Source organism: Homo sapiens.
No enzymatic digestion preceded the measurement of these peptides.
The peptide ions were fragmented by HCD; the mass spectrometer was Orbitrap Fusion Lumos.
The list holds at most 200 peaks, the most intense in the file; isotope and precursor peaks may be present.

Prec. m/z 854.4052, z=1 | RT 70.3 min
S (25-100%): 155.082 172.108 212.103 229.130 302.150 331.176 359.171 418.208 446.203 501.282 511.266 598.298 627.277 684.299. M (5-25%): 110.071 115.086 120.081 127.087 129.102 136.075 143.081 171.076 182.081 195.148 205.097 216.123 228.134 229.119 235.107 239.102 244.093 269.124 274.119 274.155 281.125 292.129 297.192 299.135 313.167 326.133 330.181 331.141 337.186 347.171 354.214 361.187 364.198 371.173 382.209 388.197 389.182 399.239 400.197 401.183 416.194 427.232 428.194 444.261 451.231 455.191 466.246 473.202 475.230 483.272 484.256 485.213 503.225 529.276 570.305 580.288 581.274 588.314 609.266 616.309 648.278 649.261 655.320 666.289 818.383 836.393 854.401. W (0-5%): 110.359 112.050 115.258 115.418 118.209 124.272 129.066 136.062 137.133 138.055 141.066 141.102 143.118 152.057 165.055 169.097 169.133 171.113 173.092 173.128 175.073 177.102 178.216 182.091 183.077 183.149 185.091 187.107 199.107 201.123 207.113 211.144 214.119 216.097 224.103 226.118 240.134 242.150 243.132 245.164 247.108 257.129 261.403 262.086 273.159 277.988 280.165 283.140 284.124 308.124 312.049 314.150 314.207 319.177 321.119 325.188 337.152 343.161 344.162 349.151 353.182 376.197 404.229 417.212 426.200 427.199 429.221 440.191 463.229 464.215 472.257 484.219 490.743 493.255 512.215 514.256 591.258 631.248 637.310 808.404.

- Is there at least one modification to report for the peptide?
  No modification to report.

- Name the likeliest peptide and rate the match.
  GLGPGFSGY
Probability: 99%
Close rivals: nothing close

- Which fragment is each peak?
  120.081 [imm. F], 136.075 [imm. Y], 143.118 [a2], 171.113 [b2], 182.081 [y1], 212.103 [internal-GPG], 228.134 [b3], 239.102 [y2], 274.119 [internal-GFS-H2O], 292.129 [internal-GFS], 297.192 [a4], 302.150 [internal-PGF], 308.124 [y3-H2O], 325.188 [b4], 326.133 [y3], 349.151 [internal-GFSG], 354.214 [a5], 359.171 [internal-GPGF], 364.198 [b5-H2O], 382.209 [b5], 389.182 [internal-PGFS], 446.203 [internal-PGFSG], 455.191 [y4-H2O], 473.202 [y4], 501.282 [a6], 511.266 [b6-H2O], 512.215 [y5-H2O], 529.276 [b6], 588.314 [a7], 598.298 [b7-H2O], 609.266 [y6-H2O], 616.309 [b7], 627.277 [y6], 655.320 [b8-H2O], 666.289 [y7-H2O], 684.299 [y7], 836.393 [prec-H2O], 854.401 [prec]

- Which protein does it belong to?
  Homocysteine-responsive endoplasmic reticulum-resident ubiquitin-like domain member 1 protein (HERPUD1, Q15011), residues 154 to 162.

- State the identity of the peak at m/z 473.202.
  At m/z 473.202 the ion is y4, which denotes the last 4 residues (FSGY), charge 1+.

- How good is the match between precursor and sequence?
  That is an error of +1.1 ppm, since the calculated m/z is 854.4043.